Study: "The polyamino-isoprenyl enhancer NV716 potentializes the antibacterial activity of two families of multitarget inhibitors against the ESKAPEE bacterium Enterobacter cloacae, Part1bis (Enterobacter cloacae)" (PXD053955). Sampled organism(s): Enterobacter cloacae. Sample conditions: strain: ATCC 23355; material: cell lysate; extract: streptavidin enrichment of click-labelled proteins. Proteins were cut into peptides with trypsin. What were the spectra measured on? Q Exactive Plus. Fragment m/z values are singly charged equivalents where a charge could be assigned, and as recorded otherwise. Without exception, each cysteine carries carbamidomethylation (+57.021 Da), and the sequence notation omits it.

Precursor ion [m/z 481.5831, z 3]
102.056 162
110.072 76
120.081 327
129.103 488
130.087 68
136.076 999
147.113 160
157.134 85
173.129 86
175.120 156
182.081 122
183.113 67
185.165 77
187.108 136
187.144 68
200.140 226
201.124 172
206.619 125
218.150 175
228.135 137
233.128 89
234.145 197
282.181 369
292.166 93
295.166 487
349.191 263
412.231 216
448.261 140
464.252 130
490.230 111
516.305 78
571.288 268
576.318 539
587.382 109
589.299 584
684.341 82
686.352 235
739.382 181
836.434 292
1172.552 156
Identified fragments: 136.076 imm. Y, 589.299 b5-H2O, 576.318 y6, 129.103 y1-H2O, 836.434 y8, 349.191 y3, 686.352 b6-H2O, 200.140 y2-H2O, 739.382 y7, 218.150 y2, 201.124 y2-NH3, 102.056 a1, 147.113 y1, 448.261 y4, 228.135 internal GAV, 490.230 b4-H2O, 292.166 internal YK, 130.087 y1-NH3
Best candidate: ESYKVPYGAVMAK - secure, 99%
Chemical formula: C66H103N15O19S | Theoretical neutral mass: 1441.7275 Da | Precursor mass error: -0.0 ppm | Share of listed intensity explained: 59% | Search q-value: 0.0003 | From protein: DNA-directed RNA polymerase subunit beta' (rpoC, A0A7H8UAG5) | Protein positions: 993-1005 | Organism: Enterobacter cloacae | Order not fixed by the main ion series: E1-V5, G8-A9